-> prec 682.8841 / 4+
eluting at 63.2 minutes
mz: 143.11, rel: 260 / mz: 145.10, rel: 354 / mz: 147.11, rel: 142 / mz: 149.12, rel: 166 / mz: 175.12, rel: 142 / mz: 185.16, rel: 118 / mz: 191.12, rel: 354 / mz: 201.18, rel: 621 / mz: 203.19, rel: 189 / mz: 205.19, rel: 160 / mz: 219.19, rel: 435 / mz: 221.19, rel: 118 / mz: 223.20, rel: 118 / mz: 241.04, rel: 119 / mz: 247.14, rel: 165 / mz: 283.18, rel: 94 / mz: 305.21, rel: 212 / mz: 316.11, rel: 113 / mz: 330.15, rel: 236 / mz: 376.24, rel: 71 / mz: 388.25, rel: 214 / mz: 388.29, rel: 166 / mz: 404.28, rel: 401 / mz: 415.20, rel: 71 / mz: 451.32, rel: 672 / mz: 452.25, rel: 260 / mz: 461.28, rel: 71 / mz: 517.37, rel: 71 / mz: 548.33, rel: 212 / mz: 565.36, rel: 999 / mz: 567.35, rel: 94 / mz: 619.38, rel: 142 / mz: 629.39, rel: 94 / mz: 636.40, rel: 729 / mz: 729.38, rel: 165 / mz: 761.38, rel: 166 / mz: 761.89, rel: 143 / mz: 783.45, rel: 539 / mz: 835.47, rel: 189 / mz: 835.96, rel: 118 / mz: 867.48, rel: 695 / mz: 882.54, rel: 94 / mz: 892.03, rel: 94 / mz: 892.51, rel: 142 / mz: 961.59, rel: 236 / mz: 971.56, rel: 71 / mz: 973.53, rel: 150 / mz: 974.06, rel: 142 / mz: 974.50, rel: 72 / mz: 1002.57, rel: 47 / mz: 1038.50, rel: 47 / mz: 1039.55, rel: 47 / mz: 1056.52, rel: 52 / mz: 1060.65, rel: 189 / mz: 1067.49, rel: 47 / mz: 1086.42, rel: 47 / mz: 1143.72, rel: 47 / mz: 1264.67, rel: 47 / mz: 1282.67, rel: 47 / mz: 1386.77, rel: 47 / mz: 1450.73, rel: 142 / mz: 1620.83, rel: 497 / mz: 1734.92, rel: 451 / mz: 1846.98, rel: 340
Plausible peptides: {"[iTRAQ8plex]-M[Oxidation]LQEDELRDAVLLVFANK[iTRAQ8plex]": "99%"}
Modifications: an iTRAQ 8-plex tag on the N-terminus, oxidation on M1 and an iTRAQ 8-plex tag on K18 | Formula: C107[13C]14H202N30[15N]2O36S | Theoretical neutral mass: 2727.5091 Da | Precursor mass error: -0.6 ppm | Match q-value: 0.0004 | Species: Homo sapiens | Precursor neutral mass: 2727.507 Da | Order not fixed by the main ion series: L2-D9
Identified fragments: [(451.32, "y1 +K[iTRAQ8plex]"), (565.36, "y2 +N"), (636.40, "y3 +A"), (783.45, "y4 +F"), (882.54, "y5 +V"), (452.25, "b1 +[iTRAQ8plex]-M[Oxidation]"), (1450.73, "b9"), (761.38, "b10^2+ +A"), (1620.83, "b11 +V"), (1846.98, "b13 +LL"), (973.53, "b14^2+ +V"), (548.33, "y2-NH3"), (619.38, "y3-NH3"), (629.39, "b3-CH4SO"), (305.21, "cleaved tag")]

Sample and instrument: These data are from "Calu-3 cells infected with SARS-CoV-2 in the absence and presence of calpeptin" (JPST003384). In terms of species, the sample is from Homo sapiens. The protease here was trypsin. The mass spectrometer used for acquisition was TripleTOF 5600.